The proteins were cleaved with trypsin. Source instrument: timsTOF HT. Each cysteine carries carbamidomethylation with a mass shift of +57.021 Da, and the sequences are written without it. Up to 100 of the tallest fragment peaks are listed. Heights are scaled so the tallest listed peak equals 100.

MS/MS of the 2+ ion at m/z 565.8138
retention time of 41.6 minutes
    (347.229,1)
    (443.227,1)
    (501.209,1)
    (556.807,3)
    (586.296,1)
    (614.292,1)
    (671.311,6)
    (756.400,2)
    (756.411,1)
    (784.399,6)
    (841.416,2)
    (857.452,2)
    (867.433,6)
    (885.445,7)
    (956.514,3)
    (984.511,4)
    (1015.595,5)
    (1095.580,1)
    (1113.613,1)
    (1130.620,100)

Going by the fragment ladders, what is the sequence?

The neutral mass of the precursor (m/z 565.8138, 2+) is 1129.613 Da.

b ladder, starting at 1.007 for a proton, read from the N-terminus:
b? 501.209: +500.202 = a gap, not read here
b? 614.292: +113.083 = L/I
b? 671.311: +57.019 = G
b? 784.399: +113.088 = L/I
b? 885.445: +101.046 = T
b? 984.511: +99.066 = V
From the last b ion to the whole peptide (MH+, less water): 128.10 = K

Sequence with mass gaps: [500.202]LGLTVK. Each L may be isoleucine.

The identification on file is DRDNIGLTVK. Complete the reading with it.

500.202 Da is DRDN, whose residues add up to 500.198.
Whole peptide: calculated 1129.609 Da, measured 1129.613.

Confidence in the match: firm, 99%
Peaks accounted for:
347.229  y(3)
443.227  b(8)(2+)
501.209  b(4)
556.807  parent-18(2+)
586.296  a(5)
614.292  b(5)
671.311  b(6)
756.400  a(7)
784.399  b(7)
857.452  a(8)
867.433  b(8)-18
885.445  b(8)
956.514  a(9)
984.511  b(9)
1015.595  y(9)
1130.620  parent